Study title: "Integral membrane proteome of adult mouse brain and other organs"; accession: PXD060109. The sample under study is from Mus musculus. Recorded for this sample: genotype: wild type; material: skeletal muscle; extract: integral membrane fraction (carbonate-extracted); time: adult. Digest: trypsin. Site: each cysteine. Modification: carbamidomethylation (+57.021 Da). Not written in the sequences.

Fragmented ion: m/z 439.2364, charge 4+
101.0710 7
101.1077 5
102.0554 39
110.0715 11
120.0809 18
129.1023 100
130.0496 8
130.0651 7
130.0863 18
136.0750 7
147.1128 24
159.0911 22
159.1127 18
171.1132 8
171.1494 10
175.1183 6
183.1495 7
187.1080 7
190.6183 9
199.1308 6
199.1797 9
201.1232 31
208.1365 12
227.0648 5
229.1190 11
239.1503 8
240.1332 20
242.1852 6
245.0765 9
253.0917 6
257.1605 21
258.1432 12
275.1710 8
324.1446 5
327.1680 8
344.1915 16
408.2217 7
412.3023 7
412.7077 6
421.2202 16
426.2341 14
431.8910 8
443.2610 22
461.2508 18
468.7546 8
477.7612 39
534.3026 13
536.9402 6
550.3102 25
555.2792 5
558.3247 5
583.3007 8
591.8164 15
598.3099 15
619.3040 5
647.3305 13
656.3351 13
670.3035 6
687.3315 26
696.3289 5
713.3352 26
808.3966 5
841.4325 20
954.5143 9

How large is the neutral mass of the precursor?
The neutral mass is 1752.916 Da, from (m/z − 1.00728) × 4.

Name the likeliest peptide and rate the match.
KQSVEDILKDHWQK
Confidence: confident

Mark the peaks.
y1 (147.1128) | y2 (275.1710) | y3 (461.2508) | y4 (598.3099) | y5 (713.3352) | y6 (841.4325) | y6^2 (421.2202) | y7 (954.5143) | y7^2 (477.7612) | y8^2 (534.3026) | y9^2 (591.8164) | y10^2 (656.3351) | b2 (257.1605) | b3 (344.1915) | b4 (443.2610) | b6 (687.3315) | y1-H2O (129.1023) | y1-NH3 (130.0863) | y2-NH3 (258.1432) | y6-NH3^2 (412.7077) | y7-H2O^2 (468.7546) | y9-NH3^2 (583.3007) | y10-H2O^2 (647.3305) | b2-H2O (239.1503) | b2-NH3 (240.1332) | b2-H2O^2 (120.0809) | b3-NH3 (327.1680) | b4-NH3 (426.2341) | b5-NH3 (555.2792) | b6-NH3 (670.3035) | a1 (101.1077) | int(SV-CO) (159.1127) | int(SV) (187.1080) | int(VE-CO) (201.1232) | int(ED-H2O) (227.0648) | int(VE) (229.1190) | int(LK) (242.1852) | int(ED) (245.0765) | int(DH) (253.0917) | int(HW) (324.1446) | imm(Q) (101.0710) | imm(E) (102.0554) | imm(H) (110.0715) | imm(W) (159.0911)

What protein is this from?
Phosphoglucomutase-1 (Pgm1, Q9D0F9), residues 406 to 419.

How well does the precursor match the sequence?
We calculate m/z 439.2362, so the error is +0.3 ppm.

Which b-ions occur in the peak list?
b2, b3, b4 and b6.

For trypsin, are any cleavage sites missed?
2, on the C-terminal side of K1 and K9.